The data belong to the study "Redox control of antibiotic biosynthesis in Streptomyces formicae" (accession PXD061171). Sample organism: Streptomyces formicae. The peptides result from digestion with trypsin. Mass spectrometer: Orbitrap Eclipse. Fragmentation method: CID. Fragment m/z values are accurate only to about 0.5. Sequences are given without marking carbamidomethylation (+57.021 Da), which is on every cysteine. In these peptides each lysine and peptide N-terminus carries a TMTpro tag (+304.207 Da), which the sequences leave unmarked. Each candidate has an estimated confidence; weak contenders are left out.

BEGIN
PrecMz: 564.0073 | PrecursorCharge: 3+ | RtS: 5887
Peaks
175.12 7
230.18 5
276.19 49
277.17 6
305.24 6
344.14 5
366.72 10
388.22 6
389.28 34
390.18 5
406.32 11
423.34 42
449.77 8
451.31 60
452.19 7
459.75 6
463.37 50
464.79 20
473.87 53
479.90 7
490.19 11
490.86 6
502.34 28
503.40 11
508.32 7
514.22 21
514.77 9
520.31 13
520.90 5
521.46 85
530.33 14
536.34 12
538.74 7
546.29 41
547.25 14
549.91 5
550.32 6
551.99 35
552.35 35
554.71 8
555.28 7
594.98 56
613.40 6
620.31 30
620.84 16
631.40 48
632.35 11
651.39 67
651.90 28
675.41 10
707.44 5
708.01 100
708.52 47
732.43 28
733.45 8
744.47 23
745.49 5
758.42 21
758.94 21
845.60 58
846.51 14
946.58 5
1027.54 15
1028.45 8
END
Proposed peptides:
#1 EQLGITLELLTR, 99%
Modified residues: only the fixed ones
Molecular formula: C69[13C]7H133N17[15N]2O23
Calculated mass: 1688.9997 Da
Mass error: +0.2 ppm
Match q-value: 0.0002
Neutral mass: 1689.000 Da
Order not shown by the fragments: E1-L3
Identified fragments:
708.01,b10++
521.46,b7-H2O++
651.39,b9++
845.60,y7 or b5
594.98,b8++
473.87,b6++
276.19,y2
631.40,y5
423.34,y7++
389.28,y3
732.43,b4
502.34,y4
744.47,y6
758.42,b11++
464.79,b6-H2O++
530.33,b7++
406.32,a1
503.40,y4 iso1
632.35,y5 iso1
366.72,b4++
675.41,b3
733.45,b4 iso1
508.32,y9++
175.12,y1
479.90,y8++
613.40,y5-H2O
745.49,y6 iso1
390.18,y3 iso1
946.58,b6